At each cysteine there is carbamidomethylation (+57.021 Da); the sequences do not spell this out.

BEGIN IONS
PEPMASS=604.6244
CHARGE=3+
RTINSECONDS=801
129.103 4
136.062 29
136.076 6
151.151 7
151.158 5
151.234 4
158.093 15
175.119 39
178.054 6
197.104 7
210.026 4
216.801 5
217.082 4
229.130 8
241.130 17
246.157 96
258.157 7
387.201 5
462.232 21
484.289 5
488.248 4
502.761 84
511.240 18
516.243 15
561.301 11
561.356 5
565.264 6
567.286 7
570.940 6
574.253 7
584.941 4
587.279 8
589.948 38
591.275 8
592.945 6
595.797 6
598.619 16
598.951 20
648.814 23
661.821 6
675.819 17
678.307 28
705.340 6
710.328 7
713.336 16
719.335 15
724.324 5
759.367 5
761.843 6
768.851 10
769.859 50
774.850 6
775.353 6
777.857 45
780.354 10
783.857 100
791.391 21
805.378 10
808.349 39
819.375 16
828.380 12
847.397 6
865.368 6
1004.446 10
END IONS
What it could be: {"TREEYEGRLSESEAR": 0.99}
Modifications: none | Formula: C73H118N24O30 | Intensity explained: 75% | Bonds covered: 14 of 14 | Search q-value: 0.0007 | Protein match: Putative Response regulator (NITINOP_2561, A0A0S4KVX9) | Position in protein: 364-378 | Taxon: Candidatus Nitrospira | Neutral mass: 1810.851 Da | Residues the ladder does not order: none
Fragment matches: y1 +R 175.119, y2 +A 246.157, y4 +SE 462.232, y5 +E 591.275, y6 +S 678.307, y7 +L 791.391, y9^2+ +GR 502.761, y10^2+ +E 567.286, y11^2+ +Y 648.814, y12^2+ +E 713.336, y13^2+ +E 777.857, y14^3+ +R 570.940, b2 +TR 258.157, b3 +E 387.201, b4 +E 516.243, b6 +YE 808.349, b7 +G 865.368, b8^2+ +R 511.240, b11^2+ +LSE 675.819, b12^2+ +S 719.335, b13^2+ +E 783.857, b14^2+ +A 819.375, y1-NH3 158.093, y2-NH3 229.130, y5-NH3 574.253, y13-H2O^2+ 768.851, y14-NH3^2+ 847.397, b2-NH3 241.130, b8-NH3 1004.446, b12-H2O^2+ 710.328, b13-H2O^2+ 774.850, a4 488.248, a6 780.354, parent-H2O^3+ 598.619, parent-NH3^3+ 598.951, int. SE 217.082, imm(Y) 136.076, b13-H2O^2+ isotope 775.353

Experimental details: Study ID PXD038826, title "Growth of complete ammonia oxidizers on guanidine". The sample was prepared from Candidatus Nitrospira inopinata. The sample was digested using trypsin. Fragment spectra were generated by HCD and measured on Q Exactive HF.